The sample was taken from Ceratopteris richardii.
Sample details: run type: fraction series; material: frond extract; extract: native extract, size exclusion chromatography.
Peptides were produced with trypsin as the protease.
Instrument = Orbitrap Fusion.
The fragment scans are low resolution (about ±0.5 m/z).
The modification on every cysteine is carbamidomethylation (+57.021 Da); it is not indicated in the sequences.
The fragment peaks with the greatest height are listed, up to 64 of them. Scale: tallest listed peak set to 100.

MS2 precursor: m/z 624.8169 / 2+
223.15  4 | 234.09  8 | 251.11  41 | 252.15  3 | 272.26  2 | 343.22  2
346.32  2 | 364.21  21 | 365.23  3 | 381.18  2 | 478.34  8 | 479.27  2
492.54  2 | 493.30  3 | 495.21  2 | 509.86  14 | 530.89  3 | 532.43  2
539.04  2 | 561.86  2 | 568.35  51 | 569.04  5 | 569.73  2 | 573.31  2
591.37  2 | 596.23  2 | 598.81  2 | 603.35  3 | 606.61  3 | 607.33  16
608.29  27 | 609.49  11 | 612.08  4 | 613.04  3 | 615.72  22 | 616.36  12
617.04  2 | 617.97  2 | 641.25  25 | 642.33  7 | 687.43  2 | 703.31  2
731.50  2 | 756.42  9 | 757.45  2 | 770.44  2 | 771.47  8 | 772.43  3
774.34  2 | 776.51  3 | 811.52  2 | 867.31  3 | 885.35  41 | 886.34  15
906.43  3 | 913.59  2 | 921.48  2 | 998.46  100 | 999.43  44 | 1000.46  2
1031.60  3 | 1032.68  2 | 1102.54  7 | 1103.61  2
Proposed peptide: LHIEDYPYAK
Conf.: 0.99
Mods: none
Molecular formula: C59H85N13O17
Matched intensity: 79%
Bonds covered: 9 of 9
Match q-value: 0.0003
Protein: Lipoxygenase (KP509_07G087700, A0A8T2UK21)
Location: 588-597
Species: Ceratopteris richardii
Stretches of unproven order: none
Peaks accounted for:
223.15 → a2
234.09 → b2-NH3
251.11 → b2
346.32 → b3-H2O
364.21 → b3
365.23 → b3 isotope
381.18 → y3
478.34 → y4
479.27 → y4 isotope
493.30 → b4
568.35 → y9²⁺
608.29 → b5
615.72 → precursor-H2O²⁺
641.25 → y5
642.33 → y5 isotope
756.42 → y6
757.45 → y6 isotope
771.47 → b6
772.43 → b6 isotope
867.31 → y7-H2O
885.35 → y7
886.34 → y7 isotope
998.46 → y8
999.43 → y8 isotope
1031.60 → b8
1032.68 → b8 isotope
1102.54 → b9
1103.61 → b9 isotope